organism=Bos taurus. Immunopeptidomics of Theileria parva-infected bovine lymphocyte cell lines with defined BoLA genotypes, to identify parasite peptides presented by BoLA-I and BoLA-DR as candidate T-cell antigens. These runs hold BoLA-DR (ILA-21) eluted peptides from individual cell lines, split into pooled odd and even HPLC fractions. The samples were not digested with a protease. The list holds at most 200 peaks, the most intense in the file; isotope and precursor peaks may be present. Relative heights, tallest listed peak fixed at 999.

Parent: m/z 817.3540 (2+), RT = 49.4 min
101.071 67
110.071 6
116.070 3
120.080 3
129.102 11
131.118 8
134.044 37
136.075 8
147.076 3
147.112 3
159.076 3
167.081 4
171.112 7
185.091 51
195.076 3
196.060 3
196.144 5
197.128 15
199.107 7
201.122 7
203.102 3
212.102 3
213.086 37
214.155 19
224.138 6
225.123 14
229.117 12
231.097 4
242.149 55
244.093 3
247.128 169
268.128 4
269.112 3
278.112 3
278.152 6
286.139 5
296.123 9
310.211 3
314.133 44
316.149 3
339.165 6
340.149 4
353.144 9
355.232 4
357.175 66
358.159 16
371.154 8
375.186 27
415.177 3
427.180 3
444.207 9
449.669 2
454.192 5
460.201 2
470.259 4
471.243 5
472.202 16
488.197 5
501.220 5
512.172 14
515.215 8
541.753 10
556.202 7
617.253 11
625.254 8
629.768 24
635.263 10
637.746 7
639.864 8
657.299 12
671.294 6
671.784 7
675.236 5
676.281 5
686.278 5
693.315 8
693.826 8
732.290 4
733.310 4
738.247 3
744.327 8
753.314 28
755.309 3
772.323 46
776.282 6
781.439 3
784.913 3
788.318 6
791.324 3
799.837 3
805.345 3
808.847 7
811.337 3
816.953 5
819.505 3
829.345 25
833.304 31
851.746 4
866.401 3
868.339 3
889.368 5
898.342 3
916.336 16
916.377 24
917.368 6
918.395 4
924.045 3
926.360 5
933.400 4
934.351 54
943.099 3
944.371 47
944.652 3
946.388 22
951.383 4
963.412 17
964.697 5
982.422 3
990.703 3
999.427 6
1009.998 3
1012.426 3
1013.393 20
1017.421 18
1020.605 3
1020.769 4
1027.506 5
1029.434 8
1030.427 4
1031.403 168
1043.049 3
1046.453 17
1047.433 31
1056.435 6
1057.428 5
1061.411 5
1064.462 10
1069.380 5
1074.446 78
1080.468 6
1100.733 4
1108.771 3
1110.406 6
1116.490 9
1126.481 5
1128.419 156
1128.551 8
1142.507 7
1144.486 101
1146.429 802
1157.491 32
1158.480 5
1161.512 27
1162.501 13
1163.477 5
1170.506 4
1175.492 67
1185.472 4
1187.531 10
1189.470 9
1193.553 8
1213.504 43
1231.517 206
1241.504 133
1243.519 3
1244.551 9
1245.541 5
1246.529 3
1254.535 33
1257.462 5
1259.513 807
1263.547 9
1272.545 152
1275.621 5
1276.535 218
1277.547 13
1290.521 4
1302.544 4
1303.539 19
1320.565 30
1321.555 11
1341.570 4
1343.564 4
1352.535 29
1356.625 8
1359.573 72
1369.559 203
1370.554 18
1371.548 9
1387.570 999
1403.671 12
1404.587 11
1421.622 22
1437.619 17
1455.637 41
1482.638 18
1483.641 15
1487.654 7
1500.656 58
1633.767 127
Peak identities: y1 +D 134.044 | y2 +L 247.128 | y3 +Q 375.186 | y9 999.427 | y11 +TY 1263.547 | y12 +G 1320.565 | y13 +T 1421.622 | b2 +DP 213.086 | b3 +T 314.133 | b4 +G 371.154 | b5 +T 472.202 | b6 +Y 635.263 | b7 +H 772.323 | b8 +G 829.345 | b8++ 415.177 | b9 +D 944.371 | b10 +S 1031.403 | b11 +D 1146.429 | b12 +L 1259.513 | b13 +Q 1387.570 | b14 +L 1500.656 | y2-H2O 229.117 | y3-H2O 357.175 | y3-NH3 358.159 | y4-H2O 470.259 | y4-NH3 471.243 | y10-H2O 1144.486 | y11-NH3 1246.529 | y12-H2O 1302.544 | y12-NH3 1303.539 | y13-NH3 1404.587 | b2-H2O 195.076 | b3-H2O 296.123 | b4-H2O 353.144 | b5-H2O 454.192 | b6-H2O 617.253 | b8-H2O 811.337 | b9-H2O 926.360 | b10-H2O 1013.393 | b11-H2O 1128.419 | b12-H2O 1241.504 | b13-H2O 1369.559 | b14-H2O 1482.638 | a2 185.091 | a3 286.139 | a5 444.207 | a7 744.327 | a9 916.377 | a12 1231.517 | a13 1359.573 | internal TG 159.076 | internal PT-CO 171.112 | internal PT 199.107 | internal LQ-CO 214.155 | internal LQ 242.149 | internal SDL 316.149 | internal LQL 355.232 | internal PTGTYH 657.299 | immonium Q 101.071 | immonium H 110.071 | immonium Y 136.075 | b13-H2O isotope 1370.554 | b13-H2O 2nd isotope 1371.548 | b14-H2O isotope 1483.641
Best match: DPTGTYHGDSDLQLD - secure, 99%
Modifications: none; Calculated monoisotopic mass: 1632.6904 Da; Mass error: +1.9 ppm; Intensity explained: 73%; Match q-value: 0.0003; Organism: Bos taurus; Precursor neutral mass: 1632.693 Da
Probably mixed in: TEQFTAMRDLYMK/2 at m/z 817.39, with y1 147.112 | b2 231.097 | y2 278.152 | y8 1027.506 | b9 1080.468 | y9 1128.551 | b10 1193.553 | y10 1275.621 | b11 1356.625 | y11 1403.671 | b12 1487.654